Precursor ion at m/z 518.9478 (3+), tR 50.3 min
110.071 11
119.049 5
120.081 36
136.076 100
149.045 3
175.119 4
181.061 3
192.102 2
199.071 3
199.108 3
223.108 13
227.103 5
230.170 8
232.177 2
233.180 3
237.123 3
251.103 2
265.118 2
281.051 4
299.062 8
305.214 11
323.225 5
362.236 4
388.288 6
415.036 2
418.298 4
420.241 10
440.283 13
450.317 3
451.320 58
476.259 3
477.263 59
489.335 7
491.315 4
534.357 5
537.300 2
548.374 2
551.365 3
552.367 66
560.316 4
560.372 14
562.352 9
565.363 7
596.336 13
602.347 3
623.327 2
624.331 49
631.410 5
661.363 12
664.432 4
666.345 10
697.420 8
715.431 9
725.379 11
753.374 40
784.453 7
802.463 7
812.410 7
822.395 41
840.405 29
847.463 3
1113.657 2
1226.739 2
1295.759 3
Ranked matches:
* (tmtpro)-GDFESYTK(tmtpro) 99%
Formula: C58[13C]14H109N11[15N]4O22
Error: -0.4 ppm
Explained intensity: 74%
Cleavages seen: 7 of 7
Organism: Rattus norvegicus
Cleavage: one end was not made by the enzyme
Order not shown by the fragments: none
Peak labels: 451.320 y1; 552.367 y2; 715.431 y3; 802.463 y4; 362.236 b1; 477.263 b2; 624.331 b3; 753.374 b4; 840.405 b5; 534.357 y2-H2O; 697.420 y3-H2O; 784.453 y4-H2O; 822.395 b5-H2O; 596.336 a3; 725.379 a4; 812.410 a5; 223.108 internal SY-CO; 237.123 internal YT-CO; 251.103 internal SY; 265.118 internal YT; 120.081 immonium F; 136.076 immonium Y; 305.214 whole tag

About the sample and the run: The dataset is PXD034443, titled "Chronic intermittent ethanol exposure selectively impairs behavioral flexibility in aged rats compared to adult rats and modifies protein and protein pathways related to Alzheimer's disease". Taxonomy: Rattus norvegicus. Digested with trypsin. Tandem mass spectra were obtained on Q Exactive HF.